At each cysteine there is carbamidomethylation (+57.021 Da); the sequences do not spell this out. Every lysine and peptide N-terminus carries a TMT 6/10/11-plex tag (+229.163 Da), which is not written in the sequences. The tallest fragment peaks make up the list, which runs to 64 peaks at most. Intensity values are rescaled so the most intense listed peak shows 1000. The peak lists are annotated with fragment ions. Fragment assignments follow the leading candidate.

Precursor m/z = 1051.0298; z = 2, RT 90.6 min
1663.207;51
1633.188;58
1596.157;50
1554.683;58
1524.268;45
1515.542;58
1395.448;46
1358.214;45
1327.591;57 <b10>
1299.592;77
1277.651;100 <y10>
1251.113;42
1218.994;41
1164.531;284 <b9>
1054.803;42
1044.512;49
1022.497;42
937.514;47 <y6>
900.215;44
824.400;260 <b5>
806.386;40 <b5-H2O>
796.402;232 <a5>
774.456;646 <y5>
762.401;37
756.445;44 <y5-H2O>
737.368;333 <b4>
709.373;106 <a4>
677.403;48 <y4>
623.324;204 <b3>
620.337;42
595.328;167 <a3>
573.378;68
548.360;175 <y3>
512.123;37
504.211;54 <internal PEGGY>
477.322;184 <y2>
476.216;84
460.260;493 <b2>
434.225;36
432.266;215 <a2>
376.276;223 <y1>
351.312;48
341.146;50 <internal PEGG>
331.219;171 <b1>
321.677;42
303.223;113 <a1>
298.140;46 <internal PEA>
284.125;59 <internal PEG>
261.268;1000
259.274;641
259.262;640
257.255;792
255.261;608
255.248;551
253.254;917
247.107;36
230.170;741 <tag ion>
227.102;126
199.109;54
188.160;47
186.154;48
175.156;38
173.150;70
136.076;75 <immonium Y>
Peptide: TEYNSPEGGYPEATK
Est. probability: 0.99
Modified residues: only the fixed ones
Backbone bonds with an ion: 11 of 14
Organism: Mytilus galloprovincialis
Order not fixed by the main ion series: P6-G9

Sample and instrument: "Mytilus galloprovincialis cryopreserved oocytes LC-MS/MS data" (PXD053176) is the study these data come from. Biological source: Mytilus galloprovincialis. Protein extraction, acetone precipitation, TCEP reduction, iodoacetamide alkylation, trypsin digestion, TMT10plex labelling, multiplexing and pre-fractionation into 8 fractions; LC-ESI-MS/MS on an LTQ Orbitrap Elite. Protein cleavage by trypsin. The mass spectrometer was LTQ Orbitrap Elite.